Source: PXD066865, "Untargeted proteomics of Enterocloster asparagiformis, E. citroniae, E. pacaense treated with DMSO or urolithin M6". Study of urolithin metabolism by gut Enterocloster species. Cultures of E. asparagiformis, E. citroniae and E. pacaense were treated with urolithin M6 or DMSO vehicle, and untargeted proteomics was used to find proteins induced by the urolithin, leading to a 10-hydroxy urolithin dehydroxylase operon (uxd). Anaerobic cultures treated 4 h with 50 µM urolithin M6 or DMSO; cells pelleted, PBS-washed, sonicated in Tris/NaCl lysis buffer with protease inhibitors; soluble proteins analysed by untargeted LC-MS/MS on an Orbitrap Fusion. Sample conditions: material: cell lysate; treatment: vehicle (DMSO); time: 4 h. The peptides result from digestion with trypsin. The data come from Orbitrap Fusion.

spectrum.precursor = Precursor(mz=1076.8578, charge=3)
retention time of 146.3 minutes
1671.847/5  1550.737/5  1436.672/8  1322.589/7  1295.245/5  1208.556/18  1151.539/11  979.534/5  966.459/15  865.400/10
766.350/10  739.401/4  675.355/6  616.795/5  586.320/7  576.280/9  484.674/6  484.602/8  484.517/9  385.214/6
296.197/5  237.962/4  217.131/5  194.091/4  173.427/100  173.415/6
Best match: FQSNVVTDYGPNPFIIDIGNATVNNDTFR
Conf.: probable, 90%
Chemical formula: C144H214N38O47
Monoisotopic mass: 3227.5524 Da
Precursor error: -0.2 ppm
Protein's organism: Enterocloster citroniae
Precursor neutral mass: 3227.552 Da
Residues the ladder does not order: F1-V5, T7-P11, P13-I16, D17-G19, N20-A21, N24-R29
Assignments:
| m/z | ion |
|---|---|
| 576.280 | b5 |
| 586.320 | internal PFIID |
| 675.355 | b6 |
| 766.350 | y6 |
| 865.400 | y7 |
| 966.459 | y8 |
| 1151.539 | y10 |
| 1208.556 | b11 |
| 1322.589 | b12 |
| 1436.672 | y13 |